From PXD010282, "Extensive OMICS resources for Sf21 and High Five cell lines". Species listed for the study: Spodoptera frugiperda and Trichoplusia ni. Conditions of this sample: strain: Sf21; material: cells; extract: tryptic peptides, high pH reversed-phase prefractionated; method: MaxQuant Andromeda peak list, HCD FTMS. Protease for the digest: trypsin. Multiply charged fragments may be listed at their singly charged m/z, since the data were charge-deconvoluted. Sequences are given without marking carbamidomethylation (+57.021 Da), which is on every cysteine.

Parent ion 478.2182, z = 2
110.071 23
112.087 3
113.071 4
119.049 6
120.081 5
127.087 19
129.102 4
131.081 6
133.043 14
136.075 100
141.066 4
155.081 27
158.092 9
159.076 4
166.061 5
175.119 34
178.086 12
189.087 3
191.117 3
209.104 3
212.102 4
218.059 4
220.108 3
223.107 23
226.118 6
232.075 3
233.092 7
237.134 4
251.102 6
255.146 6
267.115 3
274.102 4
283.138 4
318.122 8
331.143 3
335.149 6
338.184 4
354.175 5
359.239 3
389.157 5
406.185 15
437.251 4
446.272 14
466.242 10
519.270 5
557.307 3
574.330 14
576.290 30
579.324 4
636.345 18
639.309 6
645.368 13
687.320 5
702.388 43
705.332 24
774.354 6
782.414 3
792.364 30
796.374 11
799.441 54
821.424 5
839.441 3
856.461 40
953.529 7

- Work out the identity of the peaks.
  112.087 = immonium R-NH3; 133.043 = immonium C(cam); 136.075 = immonium Y; 158.092 = y1-NH3; 175.119 = y1; 223.107 = a2; 232.075 = int AC; 233.092 = b2-H2O; 251.102 = b2; 274.102 = int SEG; 318.122 = y2-NH3; 335.149 = y2; 389.157 = y3-NH3; 406.185 = y3; 519.270 = y4; 576.290 = y5; 687.320 = y6-H2O; 705.332 = y6; 774.354 = y7-H2O; 792.364 = y7

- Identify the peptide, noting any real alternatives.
  YSEGLACR (confidence 0.99)

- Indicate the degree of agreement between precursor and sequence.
  Computed m/z 478.2187, giving -1.1 ppm error.

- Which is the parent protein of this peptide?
  Protein maelstrom homolog isoform X1 (LOC118267391, A0A9R0D225, Spodoptera frugiperda), residues 280 to 287 (not unique: other genes encoding it, 1).

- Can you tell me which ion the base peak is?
  It is immonium Y at m/z 136.075: the immonium ion of tyrosine.

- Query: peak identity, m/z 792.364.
  That's y7 at m/z 792.364, in other words the last 7 residues (SEGLACR), charge 1+.